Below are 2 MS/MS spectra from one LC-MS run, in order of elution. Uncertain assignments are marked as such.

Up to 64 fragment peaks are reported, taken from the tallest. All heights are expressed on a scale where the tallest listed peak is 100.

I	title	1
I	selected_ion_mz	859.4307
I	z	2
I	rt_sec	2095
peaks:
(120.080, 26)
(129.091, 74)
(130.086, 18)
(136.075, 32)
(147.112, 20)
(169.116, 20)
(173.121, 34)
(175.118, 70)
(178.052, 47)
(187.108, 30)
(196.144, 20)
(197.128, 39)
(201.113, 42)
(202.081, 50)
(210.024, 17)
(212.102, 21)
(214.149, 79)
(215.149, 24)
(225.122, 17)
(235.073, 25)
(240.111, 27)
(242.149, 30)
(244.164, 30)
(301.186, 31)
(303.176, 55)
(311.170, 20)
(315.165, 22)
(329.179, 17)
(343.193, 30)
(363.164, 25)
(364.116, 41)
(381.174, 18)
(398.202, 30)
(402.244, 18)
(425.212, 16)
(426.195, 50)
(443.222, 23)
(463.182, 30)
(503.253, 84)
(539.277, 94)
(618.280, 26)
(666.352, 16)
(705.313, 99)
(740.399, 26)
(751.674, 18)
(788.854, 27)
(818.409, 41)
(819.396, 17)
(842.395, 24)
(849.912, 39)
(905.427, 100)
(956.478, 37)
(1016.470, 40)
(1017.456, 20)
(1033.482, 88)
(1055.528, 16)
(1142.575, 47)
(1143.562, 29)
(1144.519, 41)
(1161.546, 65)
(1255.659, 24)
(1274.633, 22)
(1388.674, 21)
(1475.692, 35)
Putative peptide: SM[+15.9949]EVLSVTDGGSPVPAR (90%)
Chemical formula: C71H120N20O27S | Bonds covered: 7 of 16 | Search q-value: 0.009 | Source protein: Serine/threonine-protein kinase BRSK2 (Brsk2, Q69Z98) | Organism: Mus musculus
Ions assigned:
  175.118 y1
  1142.575 y12
  364.116 b3
  956.478 y10
  463.182 b4
  740.399 y8
  235.073 b2
  1255.659 y13
  1017.456 b10-H2O
  666.352 y7-NH3
Probable co-eluting peptide: QISNLQQSISDAEQR/2 at m/z 858.93, with b2 242.149, y2 303.176, b3 329.179, b4 443.222, y4 503.253, y5 618.280, y6 705.313, y8 905.427, y9 1033.482, y10 1161.546, y11 1274.633, y12 1388.674, y13 1475.692

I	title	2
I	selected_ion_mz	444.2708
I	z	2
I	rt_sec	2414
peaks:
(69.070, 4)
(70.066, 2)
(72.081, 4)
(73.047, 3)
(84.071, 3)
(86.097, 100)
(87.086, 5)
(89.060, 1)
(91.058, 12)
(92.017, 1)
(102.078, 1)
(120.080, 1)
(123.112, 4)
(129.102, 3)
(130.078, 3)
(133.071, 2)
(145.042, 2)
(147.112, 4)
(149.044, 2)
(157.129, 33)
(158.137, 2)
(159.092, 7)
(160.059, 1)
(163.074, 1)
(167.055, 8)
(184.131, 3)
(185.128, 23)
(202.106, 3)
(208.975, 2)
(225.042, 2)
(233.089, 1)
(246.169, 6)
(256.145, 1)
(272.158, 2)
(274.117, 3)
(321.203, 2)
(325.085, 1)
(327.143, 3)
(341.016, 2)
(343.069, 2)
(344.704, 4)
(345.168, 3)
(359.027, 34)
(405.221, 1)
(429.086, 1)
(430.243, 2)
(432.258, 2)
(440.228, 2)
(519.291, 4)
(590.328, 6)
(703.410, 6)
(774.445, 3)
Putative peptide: AILASERK (80%)
Ions assigned:
  86.097 imm L/I
  185.128 b2
  590.328 y5
  703.410 y6
  519.291 y4
  147.112 y1
  129.102 y1-H2O
  432.258 y3

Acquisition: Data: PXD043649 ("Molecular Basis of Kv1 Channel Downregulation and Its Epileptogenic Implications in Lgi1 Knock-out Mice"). Source organism: Mus musculus. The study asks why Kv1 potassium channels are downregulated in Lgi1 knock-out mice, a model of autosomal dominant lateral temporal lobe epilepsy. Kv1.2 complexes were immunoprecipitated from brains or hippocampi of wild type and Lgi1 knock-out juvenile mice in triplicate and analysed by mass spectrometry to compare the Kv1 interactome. Sample conditions: extract: anti-Kv1.2 immunoprecipitate (CHAPS-solubilised). The proteins underwent trypsin digestion. The instrument was Q Exactive.